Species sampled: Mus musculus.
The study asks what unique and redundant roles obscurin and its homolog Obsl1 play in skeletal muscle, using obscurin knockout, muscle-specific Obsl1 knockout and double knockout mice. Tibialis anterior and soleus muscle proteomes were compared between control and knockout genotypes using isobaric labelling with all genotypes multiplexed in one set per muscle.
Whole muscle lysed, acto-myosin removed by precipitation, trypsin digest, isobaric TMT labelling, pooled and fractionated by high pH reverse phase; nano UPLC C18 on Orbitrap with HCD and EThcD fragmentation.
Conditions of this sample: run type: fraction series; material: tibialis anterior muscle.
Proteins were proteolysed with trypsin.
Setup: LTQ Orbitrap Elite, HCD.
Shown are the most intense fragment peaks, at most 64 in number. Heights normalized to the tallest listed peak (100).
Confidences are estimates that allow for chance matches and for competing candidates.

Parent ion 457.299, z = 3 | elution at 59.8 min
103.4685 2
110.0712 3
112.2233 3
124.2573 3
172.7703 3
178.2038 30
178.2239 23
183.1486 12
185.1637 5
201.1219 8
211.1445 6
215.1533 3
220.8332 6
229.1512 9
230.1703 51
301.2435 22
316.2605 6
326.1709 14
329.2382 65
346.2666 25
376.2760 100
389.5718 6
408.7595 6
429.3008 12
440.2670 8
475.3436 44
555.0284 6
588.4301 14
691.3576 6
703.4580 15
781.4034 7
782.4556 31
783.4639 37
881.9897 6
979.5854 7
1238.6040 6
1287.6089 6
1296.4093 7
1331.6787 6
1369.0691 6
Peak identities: y1 376.28, y2 475.34, y3 588.43, y4 703.46, b1 329.24, b5 782.46, b2-NH3 440.27, a1 301.24, a2 429.30, internal PL-CO 183.15, internal PL 211.14, internal PLD 326.17, cleaved tag 230.17
Leading candidate: (tmt)-VQPLDLVK(tmt)
Posterior probability: 99%
Mods: a TMT 6/10/11-plex tag on the N-terminus and a TMT 6/10/11-plex tag on K8 | Molecular formula: C58[13C]8H114N12[15N]2O16 | Calculated monoisotopic mass: 1368.8746 Da | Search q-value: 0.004 | Protein match: Mitochondrial 2-oxoglutarate/malate carrier protein (Slc25a11, Q9CR62) | Location: 39-46 | Taxon: Mus musculus | Observed mass: 1368.875 Da